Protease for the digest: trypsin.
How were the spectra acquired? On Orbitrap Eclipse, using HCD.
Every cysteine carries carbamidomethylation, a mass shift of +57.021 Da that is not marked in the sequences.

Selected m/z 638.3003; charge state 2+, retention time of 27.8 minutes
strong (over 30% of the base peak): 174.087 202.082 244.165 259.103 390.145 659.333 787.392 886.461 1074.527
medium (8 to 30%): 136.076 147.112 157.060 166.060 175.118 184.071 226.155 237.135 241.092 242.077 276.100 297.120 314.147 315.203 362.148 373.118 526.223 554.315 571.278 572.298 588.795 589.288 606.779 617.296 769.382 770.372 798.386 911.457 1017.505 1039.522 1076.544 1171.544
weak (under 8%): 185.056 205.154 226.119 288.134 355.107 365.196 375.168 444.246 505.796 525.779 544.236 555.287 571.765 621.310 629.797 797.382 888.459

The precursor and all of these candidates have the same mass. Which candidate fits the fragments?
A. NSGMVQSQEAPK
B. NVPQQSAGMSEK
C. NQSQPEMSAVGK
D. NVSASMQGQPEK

Answer: A
Tally of matched b and y ions: 13 for A, 1 for B, 1 for C and 1 for D.

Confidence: 0.99
Fragment assignments: 147.112 = y1 +K, 244.165 = y2 +P, 315.203 = y3 +A, 444.246 = y4 +E, 572.298 = y5 +Q, 659.333 = y6 +S, 787.392 = y7 +Q, 886.461 = y8 +V, 1017.505 = y9 +M, 1074.527 = y10 +G, 202.082 = b2 +NS, 259.103 = b3 +G, 390.145 = b4 +M, 226.155 = y2-H2O, 769.382 = y7-H2O, 770.372 = y7-NH3, 184.071 = b2-H2O, 185.056 = b2-NH3, 241.092 = b3-H2O, 242.077 = b3-NH3, 373.118 = b4-NH3, 174.087 = a2, 362.148 = a4, 629.797 = p-NH3^2+, 276.100 = internal SGM, 288.134 = internal GMV, 375.168 = internal SGMV